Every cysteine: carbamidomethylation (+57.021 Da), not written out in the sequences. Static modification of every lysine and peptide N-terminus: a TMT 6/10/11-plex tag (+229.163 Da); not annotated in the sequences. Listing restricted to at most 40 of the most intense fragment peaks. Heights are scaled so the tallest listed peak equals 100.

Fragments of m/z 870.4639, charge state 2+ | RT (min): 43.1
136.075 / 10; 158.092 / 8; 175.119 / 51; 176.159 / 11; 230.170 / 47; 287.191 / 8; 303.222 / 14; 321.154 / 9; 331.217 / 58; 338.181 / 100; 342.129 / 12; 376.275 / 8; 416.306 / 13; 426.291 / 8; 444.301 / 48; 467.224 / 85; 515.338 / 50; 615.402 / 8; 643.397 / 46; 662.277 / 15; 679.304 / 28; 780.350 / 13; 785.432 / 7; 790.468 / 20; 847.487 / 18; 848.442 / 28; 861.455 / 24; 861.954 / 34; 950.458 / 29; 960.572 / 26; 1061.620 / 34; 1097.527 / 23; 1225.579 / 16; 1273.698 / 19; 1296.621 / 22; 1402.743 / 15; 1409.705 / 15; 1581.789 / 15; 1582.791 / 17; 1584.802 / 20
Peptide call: TLAQFGLTPDEYR
Est. probability: 99%
Calculated mass: 1738.9093 Da
Protein match: Transcriptional regulator (DQK91_08620, A0A6P1ZL39)
Explained peaks: Imm-Y 136.075; y1-NH3 158.092; y1 175.119; cleaved tag 230.170; a1 303.222; y2-NH3 321.154; b1 331.217; y2 338.181; int. PDE 342.129; a2 416.306; b2-H2O 426.291; b2 444.301; y3 467.224; b3 515.338; a4 615.402; b4 643.397; y5-NH3 662.277; y5 679.304; y6 780.350; b5 790.468; b6 847.487; precursor-H2O++ 861.455; precursor-NH3++ 861.954; y8 950.458; b7 960.572; b8 1061.620; y9 1097.527; y10 1225.579; b10 1273.698; y11 1296.621; b11 1402.743; y12 1409.705

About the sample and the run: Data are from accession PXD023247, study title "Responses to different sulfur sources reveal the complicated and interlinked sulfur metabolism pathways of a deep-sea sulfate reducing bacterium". Organism of origin: Oceanidesulfovibrio marinus. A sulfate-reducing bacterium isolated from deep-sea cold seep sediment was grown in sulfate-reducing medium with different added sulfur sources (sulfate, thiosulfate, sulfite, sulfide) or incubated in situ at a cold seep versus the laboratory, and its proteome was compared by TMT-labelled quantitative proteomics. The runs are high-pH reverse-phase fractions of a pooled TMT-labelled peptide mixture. The proteins were cleaved with trypsin. Acquisition: HCD on Q Exactive Plus.